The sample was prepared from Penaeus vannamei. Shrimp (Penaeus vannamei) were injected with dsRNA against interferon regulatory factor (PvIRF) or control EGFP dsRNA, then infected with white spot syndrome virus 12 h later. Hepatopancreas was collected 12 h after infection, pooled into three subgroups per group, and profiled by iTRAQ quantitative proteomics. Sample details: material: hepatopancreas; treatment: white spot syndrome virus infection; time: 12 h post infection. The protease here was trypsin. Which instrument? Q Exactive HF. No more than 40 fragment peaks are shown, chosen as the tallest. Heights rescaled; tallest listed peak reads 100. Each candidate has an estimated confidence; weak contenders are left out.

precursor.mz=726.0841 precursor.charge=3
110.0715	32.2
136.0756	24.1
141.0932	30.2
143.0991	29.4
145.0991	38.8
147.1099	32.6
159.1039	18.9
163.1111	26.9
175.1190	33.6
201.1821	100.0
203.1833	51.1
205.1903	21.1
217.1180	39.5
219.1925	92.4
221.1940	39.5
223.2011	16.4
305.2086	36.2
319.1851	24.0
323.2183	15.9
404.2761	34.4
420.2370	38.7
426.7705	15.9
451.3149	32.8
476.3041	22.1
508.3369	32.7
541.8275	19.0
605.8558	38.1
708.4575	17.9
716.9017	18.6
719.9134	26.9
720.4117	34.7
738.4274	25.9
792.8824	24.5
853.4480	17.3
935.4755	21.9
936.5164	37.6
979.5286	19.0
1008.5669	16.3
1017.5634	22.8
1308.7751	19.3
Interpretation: [iTRAQ8plex]-DK[iTRAQ8plex]VMQLDTEGK[iTRAQ8plex]
Posterior probability: 0.99
Competing matches: none
PTMs: an iTRAQ 8-plex tag on the N-terminus, an iTRAQ 8-plex tag on K2 and an iTRAQ 8-plex tag on K11 | Calculated monoisotopic mass: 2175.2337 Da | Mass error: -1.5 ppm | Bond coverage: 9 of 10 | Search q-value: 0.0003 | From protein: Uncharacterized protein (C7M84_025574, A0A423TXW1) | Protein positions: 950-960 | Species: Penaeus vannamei | Neutral mass: 2175.230 Da | Order not fixed by the main ion series: T8-E9
Peaks accounted for:
- 305.2086: cleaved tag
- 420.2370: b1+
- 426.7705: b2++
- 451.3149: y1+
- 476.3041: b3++
- 508.3369: y2+
- 541.8275: b4++
- 605.8558: b5++
- 719.9134: b7++
- 720.4117: precursor-NH3+++
- 738.4274: y4+
- 853.4480: y5+